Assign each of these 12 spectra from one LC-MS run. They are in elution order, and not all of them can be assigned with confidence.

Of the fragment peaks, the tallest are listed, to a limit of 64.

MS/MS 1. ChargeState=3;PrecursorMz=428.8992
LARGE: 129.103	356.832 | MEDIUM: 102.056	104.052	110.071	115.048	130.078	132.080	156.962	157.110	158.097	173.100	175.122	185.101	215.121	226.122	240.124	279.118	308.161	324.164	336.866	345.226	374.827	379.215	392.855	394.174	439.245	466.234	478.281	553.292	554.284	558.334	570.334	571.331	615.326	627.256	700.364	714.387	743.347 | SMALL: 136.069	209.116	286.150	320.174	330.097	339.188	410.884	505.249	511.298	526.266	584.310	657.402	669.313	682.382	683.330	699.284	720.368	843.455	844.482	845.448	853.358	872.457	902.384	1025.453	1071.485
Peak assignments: E immonium (102.056); H immonium (110.071); y1-H2O (157.110); y1-NH3 (158.097); y1 (175.122); b5^2 (286.150); y3 (379.215); y4 (478.281); y7 (843.455)
Best match: NQAKEVHVFGR
Estimated confidence: probable
Error: +1.8 ppm
Matched intensity: 18%
Protein match: ferredoxin--NADP(+) reductase (Cgl2754, Q8NM28)
Measured neutral mass: 1283.676 Da
Order not fixed by the main ion series: N1-K4, V6-H7, F9-G10

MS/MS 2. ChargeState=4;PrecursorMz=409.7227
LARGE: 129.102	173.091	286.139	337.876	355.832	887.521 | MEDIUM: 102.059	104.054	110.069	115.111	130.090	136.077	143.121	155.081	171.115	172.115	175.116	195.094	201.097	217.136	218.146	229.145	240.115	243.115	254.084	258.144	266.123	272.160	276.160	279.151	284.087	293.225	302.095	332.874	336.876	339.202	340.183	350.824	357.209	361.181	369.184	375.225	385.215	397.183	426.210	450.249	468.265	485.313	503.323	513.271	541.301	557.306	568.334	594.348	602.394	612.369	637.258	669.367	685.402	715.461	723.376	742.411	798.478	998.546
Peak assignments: M immonium (104.054); H immonium (110.069); y1 (175.116); a2 (217.136); y5^2 (279.151); y3 (361.181); y8^2 (468.265); y5 (557.306); y6 (685.402); y7 (798.478)
Best match: MIEQAAGHLKPVGER
Estimated confidence: probable
Error: +3.3 ppm
Matched intensity: 15%
Protein match: SAM-dependent methyltransferases (Cgl1115, Q8NRD7)
Measured neutral mass: 1634.862 Da
Order not fixed by the main ion series: M1-G7, P11-V12, G13-E14

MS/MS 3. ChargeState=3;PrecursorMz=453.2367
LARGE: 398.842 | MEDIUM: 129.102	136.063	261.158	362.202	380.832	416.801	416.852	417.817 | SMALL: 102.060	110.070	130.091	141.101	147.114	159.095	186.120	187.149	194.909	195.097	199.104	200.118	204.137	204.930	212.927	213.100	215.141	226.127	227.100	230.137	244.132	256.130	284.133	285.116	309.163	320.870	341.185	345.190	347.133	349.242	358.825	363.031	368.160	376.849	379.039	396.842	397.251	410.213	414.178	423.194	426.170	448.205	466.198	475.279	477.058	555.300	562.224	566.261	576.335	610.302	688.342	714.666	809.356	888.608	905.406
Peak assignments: y1-H2O (129.102); y1 (147.114); y2 (204.137); y3-NH3 (244.132); y3 (261.158); y4 (362.202); y5 (475.279); y6 (576.335)
Best match: IGPEEGAQTLTGGK
Estimated confidence: probable
Error: -0.2 ppm
Matched intensity: 17%
Protein match: NAD-dependent aldehyde dehydrogenases (Cgl2796, Q8NLZ0)
Measured neutral mass: 1356.688 Da
Order not fixed by the main ion series: I1-Q8

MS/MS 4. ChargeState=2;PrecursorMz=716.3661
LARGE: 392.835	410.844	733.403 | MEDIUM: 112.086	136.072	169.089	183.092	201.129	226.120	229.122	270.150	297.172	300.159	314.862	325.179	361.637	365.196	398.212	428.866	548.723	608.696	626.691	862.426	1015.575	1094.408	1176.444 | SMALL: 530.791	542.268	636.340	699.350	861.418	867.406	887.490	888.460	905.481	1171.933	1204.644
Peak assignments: R-NH3 immonium (112.086); b2 (229.122); b3 (300.159); y5 (636.340); y6 (733.403)
Best match: VEANIGDPQVAYR
Estimated confidence: probable
Error: +1.6 ppm
Matched intensity: 21%
Protein match: Elongation factor G (fusA, Q8NT19)
Measured neutral mass: 1430.718 Da
Order not fixed by the main ion series: V1-E2, N4-D7, Q9-R13

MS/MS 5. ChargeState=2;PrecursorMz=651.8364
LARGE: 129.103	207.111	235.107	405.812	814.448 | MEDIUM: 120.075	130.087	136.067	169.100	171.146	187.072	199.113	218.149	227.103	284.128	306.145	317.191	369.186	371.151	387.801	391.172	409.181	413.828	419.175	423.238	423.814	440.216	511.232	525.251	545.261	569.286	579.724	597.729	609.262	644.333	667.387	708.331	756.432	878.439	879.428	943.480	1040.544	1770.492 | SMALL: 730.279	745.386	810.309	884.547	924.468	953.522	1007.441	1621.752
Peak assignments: a2 (171.146); y3-H2O (391.172); y3 (409.181); y5 (609.262); y6-CH4SO (644.333); y6 (708.331); y8 (878.439); y9-CH4SO (943.480); y10-CH4SO (1040.544)
Best match: VVPEGLVAEM(ox)SR
Estimated confidence: probable
Error: -5.1 ppm
Matched intensity: 19%
Protein match: Phosphoribosylformylglycinamidine cyclo-ligase (purM, Q8NMJ0)
Measured neutral mass: 1301.658 Da
Order not fixed by the main ion series: V1-E4, G5-L6, A8-E9, M10-R12

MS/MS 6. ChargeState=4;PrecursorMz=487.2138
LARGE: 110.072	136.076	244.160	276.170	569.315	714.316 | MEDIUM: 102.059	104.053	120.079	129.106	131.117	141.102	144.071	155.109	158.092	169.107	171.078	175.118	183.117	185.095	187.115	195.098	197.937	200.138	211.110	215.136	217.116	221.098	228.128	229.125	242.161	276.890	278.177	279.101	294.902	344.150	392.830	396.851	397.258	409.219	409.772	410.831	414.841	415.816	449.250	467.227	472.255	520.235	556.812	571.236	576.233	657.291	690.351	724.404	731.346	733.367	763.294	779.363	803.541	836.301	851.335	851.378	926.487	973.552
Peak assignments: M immonium (104.053); H immonium (110.072); Y immonium (136.076); y1-NH3 (158.092); y1 (175.118); a2 (200.138); b2-NH3 (211.110); y2 (276.170); y4 (520.235); y5 (657.291); y6 (714.316); y14-NH3^2 (851.335); y7 (851.378)
Best match: NIDTLYDMEHGHEDTR
Estimated confidence: probable
Error: -0.6 ppm
Matched intensity: 29%
Protein match: Hypothetical membrane protein (Cgl2883, Q8NLQ6)
Measured neutral mass: 1944.826 Da
Order not fixed by the main ion series: N1-E9, E13-D14

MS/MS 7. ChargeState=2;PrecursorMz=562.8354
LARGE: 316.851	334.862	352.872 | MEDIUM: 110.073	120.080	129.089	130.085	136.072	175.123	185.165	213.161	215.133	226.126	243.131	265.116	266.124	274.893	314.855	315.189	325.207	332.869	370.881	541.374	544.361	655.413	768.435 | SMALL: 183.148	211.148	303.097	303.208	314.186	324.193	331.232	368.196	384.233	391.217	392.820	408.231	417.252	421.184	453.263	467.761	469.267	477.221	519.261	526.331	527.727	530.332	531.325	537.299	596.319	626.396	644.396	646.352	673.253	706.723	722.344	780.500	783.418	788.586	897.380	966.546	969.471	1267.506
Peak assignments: y1-NH3 (130.085); a2 (185.165); b2 (213.161); b3-H2O (324.193); y3 (331.232); y5 (541.374); y6 (655.413)
Best match: VLEQNPILAK
Estimated confidence: probable
Error: -3.4 ppm
Matched intensity: 13%
Protein match: Membrane protease subunits, stomatin/prohibitin homologs (Cgl3067, Q8NL82)
Measured neutral mass: 1123.656 Da
Order not fixed by the main ion series: V1-L2, E3-Q4, P6-I7, L8-K10

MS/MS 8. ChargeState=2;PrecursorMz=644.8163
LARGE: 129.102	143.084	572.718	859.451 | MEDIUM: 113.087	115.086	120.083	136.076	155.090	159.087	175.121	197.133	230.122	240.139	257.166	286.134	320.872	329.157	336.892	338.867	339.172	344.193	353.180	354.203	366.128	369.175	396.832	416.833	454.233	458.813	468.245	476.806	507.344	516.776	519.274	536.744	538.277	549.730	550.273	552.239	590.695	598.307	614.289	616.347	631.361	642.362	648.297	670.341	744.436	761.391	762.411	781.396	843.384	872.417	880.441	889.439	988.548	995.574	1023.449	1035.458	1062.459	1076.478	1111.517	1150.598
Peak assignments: a2 (115.086); b2 (143.084); y1 (175.121); y4 (519.274); y9^2 (538.277); y6 (761.391); y7-NH3 (872.417); y7 (889.439)
Best match: AAAADQLETWGR
Estimated confidence: probable
Error: -2.1 ppm
Matched intensity: 16%
Protein match: Signal recognition particle receptor FtsY (ftsY, Q8NNW8)
Measured neutral mass: 1287.618 Da
Order not fixed by the main ion series: A4-D5, L7-E8, T9-G11

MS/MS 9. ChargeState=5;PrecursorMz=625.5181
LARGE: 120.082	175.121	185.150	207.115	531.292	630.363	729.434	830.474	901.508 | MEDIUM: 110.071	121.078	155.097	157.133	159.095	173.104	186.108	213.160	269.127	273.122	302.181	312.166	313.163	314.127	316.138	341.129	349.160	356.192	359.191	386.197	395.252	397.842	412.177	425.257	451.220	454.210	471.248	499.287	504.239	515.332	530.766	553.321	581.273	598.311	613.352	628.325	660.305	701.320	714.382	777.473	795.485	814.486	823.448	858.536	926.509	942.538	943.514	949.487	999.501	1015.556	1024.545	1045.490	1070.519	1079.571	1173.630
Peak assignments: H immonium (110.071); y1 (175.121); b2 (213.160); y3 (425.257); y4 (553.321)
Best match: LVVDENTGEVLTRDEVLTDDDNKQLHR
Estimated confidence: uncertain
Measured neutral mass: 3122.554 Da
Likely interfering peptide: SFNATVVGLADR, 2+, precursor 625.33. Ions: y5 (531.292); y8 (830.474); y9 (901.508); y10 (1015.556)

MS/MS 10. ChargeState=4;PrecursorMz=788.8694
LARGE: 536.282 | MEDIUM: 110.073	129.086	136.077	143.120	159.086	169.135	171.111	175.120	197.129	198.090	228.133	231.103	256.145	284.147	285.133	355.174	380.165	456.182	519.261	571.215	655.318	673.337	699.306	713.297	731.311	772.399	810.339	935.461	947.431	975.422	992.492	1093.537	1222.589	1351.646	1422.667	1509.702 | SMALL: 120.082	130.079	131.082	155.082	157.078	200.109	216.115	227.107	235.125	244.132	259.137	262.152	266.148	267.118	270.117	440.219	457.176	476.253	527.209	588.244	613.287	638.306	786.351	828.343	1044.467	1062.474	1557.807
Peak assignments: H immonium (110.073); F immonium (120.082); Y immonium (136.077); a2 (143.120); b2 (171.111); y1 (175.120); int(PV) (197.129); b3 (228.133); y2-NH3 (259.137); y4-NH3 (519.261); y4 (536.282); int(PWGDD) (571.215); y5 (673.337); int(PWGDDK) (699.306); y6 (772.399); y7 (935.461); y8 (992.492); y9 (1093.537); y10 (1222.589); y11 (1351.646); y12 (1422.667); y13 (1509.702)
Best match: VAGASSPWGDDKEFPVSAEETGYVHPYTR
Estimated confidence: probable
Error: -1.2 ppm
Matched intensity: 54%
Protein match: Uncharacterized protein (Cgl0818, Q8NS61)
Measured neutral mass: 3151.448 Da
Order not fixed by the main ion series: V1-A2, A4-V16, P26-T28

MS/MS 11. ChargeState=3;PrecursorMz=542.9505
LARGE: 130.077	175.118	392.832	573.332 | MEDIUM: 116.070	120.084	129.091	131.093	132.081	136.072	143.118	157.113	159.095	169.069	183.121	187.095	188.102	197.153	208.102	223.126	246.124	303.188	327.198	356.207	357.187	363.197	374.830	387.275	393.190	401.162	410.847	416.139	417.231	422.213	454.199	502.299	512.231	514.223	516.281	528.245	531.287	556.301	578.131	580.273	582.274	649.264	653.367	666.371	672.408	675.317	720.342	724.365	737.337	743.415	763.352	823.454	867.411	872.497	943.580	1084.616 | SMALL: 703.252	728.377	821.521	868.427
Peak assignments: y1 (175.118); y3 (387.275); y4 (502.299); b5 (528.245); y5-NH3 (556.301); y5 (573.332); y6 (672.408); y8 (872.497)
Best match: LNEGNVGAEAVADVLR
Estimated confidence: probable
Error: -4.7 ppm
Matched intensity: 21%
Protein match: Phosphoenolpyruvate carboxylase (ppc, P12880)
Measured neutral mass: 1625.830 Da
Order not fixed by the main ion series: L1-N5, V6-A8, E9-A10, V14-L15

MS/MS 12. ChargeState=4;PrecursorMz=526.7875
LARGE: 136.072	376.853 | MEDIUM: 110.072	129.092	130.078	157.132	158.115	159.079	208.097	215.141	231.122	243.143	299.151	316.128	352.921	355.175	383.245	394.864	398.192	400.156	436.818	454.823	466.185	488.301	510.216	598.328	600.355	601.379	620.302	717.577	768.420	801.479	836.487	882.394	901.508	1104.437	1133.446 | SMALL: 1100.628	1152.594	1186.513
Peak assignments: a2 (157.132); y4 (488.301); y5 (601.379); y7 (801.479); y10 (1100.628)
Best match: AIELLYDADADLSLIQGRK
Estimated confidence: uncertain
Measured neutral mass: 2103.121 Da

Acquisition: Organism of origin: Corynebacterium glutamicum ATCC 13032. The enzyme used for digestion was trypsin. The experiment used TripleTOF 6600 as its mass spectrometer.